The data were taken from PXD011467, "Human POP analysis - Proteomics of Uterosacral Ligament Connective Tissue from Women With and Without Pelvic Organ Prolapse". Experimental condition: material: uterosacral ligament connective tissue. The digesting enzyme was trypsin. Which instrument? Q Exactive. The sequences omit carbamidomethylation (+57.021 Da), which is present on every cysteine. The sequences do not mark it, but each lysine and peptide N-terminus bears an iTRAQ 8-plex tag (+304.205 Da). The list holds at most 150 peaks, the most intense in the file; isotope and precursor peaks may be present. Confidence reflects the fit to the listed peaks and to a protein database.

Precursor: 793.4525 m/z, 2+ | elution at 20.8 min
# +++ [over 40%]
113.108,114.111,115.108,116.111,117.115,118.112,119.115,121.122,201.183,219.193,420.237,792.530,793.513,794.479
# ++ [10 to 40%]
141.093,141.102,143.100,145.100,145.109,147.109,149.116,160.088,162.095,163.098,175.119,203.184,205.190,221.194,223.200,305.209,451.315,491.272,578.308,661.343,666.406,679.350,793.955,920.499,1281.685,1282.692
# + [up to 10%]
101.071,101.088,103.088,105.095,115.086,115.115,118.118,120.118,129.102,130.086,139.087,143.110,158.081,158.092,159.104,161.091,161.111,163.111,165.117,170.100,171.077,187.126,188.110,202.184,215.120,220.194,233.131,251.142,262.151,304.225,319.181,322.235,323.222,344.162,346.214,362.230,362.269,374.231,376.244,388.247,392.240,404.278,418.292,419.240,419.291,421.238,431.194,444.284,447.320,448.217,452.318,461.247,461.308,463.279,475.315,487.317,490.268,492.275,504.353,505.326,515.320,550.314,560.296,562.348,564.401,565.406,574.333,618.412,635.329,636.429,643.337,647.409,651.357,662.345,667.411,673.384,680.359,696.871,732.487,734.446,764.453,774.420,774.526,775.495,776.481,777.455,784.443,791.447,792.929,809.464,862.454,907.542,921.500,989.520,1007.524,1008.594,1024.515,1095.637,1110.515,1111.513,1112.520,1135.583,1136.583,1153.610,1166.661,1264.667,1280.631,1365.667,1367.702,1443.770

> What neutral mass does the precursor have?
By the relation M = (m/z − 1.00728) × 2, M is 1584.890 Da.

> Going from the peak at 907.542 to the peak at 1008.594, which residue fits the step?
The spacing comes out at 101.052. That corresponds to threonine (T), residue mass 101.048.

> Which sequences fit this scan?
{"DASTLQSQK": "99%"}

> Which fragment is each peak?
101.071 (Imm-Q); 113.108 (tag reporter); 114.111 (tag reporter); 115.108 (tag reporter); 115.115 (tag reporter); 116.111 (tag reporter); 117.115 (tag reporter); 118.112 (tag reporter); 118.118 (tag reporter); 119.115 (tag reporter); 120.118 (tag reporter); 121.122 (tag reporter); 305.209 (tag ion); 392.240 (a1); 420.237 (b1); 421.238 (b1 isotope); 451.315 (y1); 452.318 (y1 isotope); 463.279 (a2); 491.272 (b2); 492.275 (b2 isotope); 550.314 (a3); 560.296 (b3-H2O); 562.348 (y2-NH3); 578.308 (b3); 651.357 (a4); 661.343 (b4-H2O); 662.345 (b4-H2O isotope); 666.406 (y3); 667.411 (y3 isotope); 679.350 (b4); 680.359 (b4 isotope); 774.420 (b5-H2O); 784.443 (p-H2O++); 907.542 (y5); 920.499 (b6); 921.500 (b6 isotope); 989.520 (b7-H2O); 1007.524 (b7); 1008.594 (y6); 1095.637 (y7); 1135.583 (b8); 1136.583 (b8 isotope); 1166.661 (y8)

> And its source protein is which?
High mobility group nucleosome-binding domain-containing protein 4 (HMGN4, O00479), residues 74 to 82.

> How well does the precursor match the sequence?
Calculated m/z 793.4539 implies an error of -1.8 ppm.

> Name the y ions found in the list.
y1, y3, y5, y6, y7 and y8.